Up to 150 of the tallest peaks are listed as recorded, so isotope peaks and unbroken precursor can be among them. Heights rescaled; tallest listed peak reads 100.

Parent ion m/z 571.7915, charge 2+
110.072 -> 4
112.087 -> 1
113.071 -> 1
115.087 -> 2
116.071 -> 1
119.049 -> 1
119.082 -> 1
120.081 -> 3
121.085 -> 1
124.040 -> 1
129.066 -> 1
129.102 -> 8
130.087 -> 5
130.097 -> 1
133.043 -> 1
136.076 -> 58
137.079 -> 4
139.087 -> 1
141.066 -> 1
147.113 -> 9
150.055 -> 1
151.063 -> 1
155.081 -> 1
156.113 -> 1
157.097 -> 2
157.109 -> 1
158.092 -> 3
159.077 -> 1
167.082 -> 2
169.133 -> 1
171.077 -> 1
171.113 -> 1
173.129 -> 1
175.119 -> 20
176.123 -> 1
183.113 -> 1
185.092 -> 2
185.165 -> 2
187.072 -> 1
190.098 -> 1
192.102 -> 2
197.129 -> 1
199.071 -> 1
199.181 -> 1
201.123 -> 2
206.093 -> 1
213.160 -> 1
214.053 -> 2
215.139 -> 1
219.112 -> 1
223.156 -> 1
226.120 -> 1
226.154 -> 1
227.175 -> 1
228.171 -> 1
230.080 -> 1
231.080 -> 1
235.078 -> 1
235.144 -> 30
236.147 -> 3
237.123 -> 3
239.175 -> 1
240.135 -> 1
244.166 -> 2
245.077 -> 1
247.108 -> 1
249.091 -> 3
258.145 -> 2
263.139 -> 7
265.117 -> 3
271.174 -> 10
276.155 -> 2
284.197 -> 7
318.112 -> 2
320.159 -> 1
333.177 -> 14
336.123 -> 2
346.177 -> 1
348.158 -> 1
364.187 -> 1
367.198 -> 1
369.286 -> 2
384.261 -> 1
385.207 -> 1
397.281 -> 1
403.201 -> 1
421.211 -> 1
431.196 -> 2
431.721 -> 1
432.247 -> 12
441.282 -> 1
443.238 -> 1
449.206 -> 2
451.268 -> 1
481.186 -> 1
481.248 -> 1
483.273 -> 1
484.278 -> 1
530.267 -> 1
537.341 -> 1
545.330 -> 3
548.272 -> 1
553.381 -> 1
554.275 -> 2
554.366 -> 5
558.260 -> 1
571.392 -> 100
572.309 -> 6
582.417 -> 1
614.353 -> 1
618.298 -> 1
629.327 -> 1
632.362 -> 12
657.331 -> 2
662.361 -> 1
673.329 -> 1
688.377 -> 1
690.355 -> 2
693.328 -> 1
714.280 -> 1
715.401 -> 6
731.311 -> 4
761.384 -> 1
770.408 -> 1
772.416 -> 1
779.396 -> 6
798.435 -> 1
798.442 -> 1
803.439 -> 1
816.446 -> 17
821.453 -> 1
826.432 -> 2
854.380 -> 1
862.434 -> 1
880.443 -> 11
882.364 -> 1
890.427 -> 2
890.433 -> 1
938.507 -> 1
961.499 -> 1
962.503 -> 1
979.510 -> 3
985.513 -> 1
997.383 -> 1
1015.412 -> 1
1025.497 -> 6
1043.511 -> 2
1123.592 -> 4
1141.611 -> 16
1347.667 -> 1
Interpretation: VYTM[Oxidation]SIVGEK
Posterior probability: 99%
PTMs: oxidation on M4; Molecular formula: C50H83N11O17S; Calculated mass: 1141.5689 Da; Precursor error: -0.4 ppm; Bonds covered: 9 of 9; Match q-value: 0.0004; Measured neutral mass: 1141.568 Da; Stretches of unproven order: none
What each peak is: 129.102 [y1-H2O], 130.087 [y1-NH3], 136.076 [Imm-Y], 137.079 [Imm-Y isotope], 147.113 [y1], 157.097 [internal VG], 159.077 [internal GE-CO], 173.129 [internal SI-CO], 183.113 [internal SI-H2O], 185.165 [internal IV-CO], 187.072 [internal GE], 201.123 [internal SI], 213.160 [internal IV], 231.080 [internal TM[Oxidation]-H2O], 235.144 [a2], 236.147 [a2 isotope], 237.123 [internal YT-CO], 247.108 [internal YT-H2O], 249.091 [internal TM[Oxidation]], 258.145 [y2-H2O], 263.139 [b2], 265.117 [internal YT], 276.155 [y2], 318.112 [internal TM[Oxidation]S-H2O], 333.177 [y3], 336.123 [internal TM[Oxidation]S], 346.177 [b3-H2O], 348.158 [internal M[Oxidation]SI], 364.187 [b3], 431.721 [y8-H2O 2+], 432.247 [y4], 449.206 [internal TM[Oxidation]SI], 545.330 [y5], 614.353 [y6-H2O], 632.362 [y6], 693.328 [b6-H2O], 715.401 [y7-CH4SO], 761.384 [y7-H2O], 779.396 [y7], 816.446 [y8-CH4SO], 862.434 [y8-H2O], 880.443 [y8], 979.510 [y9-CH4SO], 1025.497 [y9-H2O], 1043.511 [y9]

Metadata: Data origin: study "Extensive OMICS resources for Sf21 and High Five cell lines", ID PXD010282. Species listed for the study: Spodoptera frugiperda and Trichoplusia ni. Sample conditions: strain: Sf21; material: cells; extract: tryptic peptides, high pH reversed-phase prefractionated; method: MaxQuant Andromeda peak list, HCD FTMS. Digestion: trypsin. Charge deconvolution was applied to those fragments whose charge was readable.